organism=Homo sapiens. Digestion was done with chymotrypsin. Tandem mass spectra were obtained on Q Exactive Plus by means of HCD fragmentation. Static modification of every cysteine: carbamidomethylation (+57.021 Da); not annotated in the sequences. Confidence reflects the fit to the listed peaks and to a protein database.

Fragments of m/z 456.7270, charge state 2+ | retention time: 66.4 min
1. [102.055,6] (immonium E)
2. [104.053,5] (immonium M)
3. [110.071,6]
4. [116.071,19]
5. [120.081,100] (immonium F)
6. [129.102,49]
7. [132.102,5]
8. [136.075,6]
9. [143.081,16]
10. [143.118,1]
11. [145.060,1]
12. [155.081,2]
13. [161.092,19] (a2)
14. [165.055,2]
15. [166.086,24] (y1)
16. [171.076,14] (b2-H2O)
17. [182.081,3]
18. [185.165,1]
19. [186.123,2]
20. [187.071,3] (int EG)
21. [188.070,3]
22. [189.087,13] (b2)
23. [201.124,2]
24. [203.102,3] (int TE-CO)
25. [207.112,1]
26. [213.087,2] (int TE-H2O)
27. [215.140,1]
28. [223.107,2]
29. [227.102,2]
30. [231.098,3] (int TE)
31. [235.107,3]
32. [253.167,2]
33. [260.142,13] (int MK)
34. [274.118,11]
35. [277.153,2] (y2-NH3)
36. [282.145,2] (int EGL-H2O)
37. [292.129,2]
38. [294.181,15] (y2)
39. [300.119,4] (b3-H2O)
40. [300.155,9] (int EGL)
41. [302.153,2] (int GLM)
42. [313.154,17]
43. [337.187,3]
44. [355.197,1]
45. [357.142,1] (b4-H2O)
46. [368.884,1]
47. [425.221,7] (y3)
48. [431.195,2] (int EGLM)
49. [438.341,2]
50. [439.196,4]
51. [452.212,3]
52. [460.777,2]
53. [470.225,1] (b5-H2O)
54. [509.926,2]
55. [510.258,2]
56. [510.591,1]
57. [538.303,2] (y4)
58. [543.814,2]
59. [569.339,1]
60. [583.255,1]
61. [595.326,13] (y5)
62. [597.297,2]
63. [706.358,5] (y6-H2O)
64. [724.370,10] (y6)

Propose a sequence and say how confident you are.
STEGLMKF (near certain, 99%)

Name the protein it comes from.
Citrate synthase, mitochondrial (CS, O75390), residues 453 to 460.

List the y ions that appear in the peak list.
y1, y2, y3, y4, y5 and y6.